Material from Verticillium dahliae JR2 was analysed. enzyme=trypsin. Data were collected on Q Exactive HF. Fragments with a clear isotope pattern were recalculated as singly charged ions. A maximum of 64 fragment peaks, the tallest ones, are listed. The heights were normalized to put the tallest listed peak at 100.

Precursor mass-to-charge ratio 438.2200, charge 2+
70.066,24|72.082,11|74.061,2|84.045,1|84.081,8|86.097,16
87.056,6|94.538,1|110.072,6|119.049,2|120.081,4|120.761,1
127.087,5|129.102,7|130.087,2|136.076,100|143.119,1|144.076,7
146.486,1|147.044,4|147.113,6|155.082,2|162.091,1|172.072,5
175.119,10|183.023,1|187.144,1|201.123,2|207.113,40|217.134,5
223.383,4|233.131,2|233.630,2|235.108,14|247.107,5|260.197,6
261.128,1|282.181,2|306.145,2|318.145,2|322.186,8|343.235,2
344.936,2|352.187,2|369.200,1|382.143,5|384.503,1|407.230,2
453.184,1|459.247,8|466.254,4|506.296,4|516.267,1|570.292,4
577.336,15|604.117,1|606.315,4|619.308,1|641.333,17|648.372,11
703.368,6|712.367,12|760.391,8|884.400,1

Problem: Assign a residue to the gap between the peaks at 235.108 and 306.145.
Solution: Measured gap 71.037 versus residue mass 71.037: a match to alanine (A).

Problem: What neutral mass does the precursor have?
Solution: In daltons, 874.425, from (m/z − 1.00728) × 2.

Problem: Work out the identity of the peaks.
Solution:
84.08  imm K-NH3
86.10  imm L/I
129.10  y_1-H2O+
130.09  y_1-NH3+
136.08  imm Y
147.11  y_1+
207.11  a_2+
233.13  int M(+15.99)L-CO
235.11  b_2+
260.20  y_2+
261.13  int M(+15.99)L
306.15  b_3+
343.24  y_3-CH4SO+
382.14  int AYM(+15.99)
407.23  y_3+
453.18  int AAYM(+15.99)
506.30  y_4-CH4SO+
570.29  y_4+
577.34  y_5-CH4SO+
641.33  y_5+
648.37  y_6-CH4SO+
712.37  y_6+

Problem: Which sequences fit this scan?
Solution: YAAYM(+15.99)LK
Assignment confidence: firm, 99%

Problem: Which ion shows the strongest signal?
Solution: The peak at m/z 136.076 is imm Y: the immonium ion of tyrosine.

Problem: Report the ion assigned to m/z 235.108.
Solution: Assignment for m/z 235.108: b_2+, i.e. the first 2 residues (YA), charge 1+.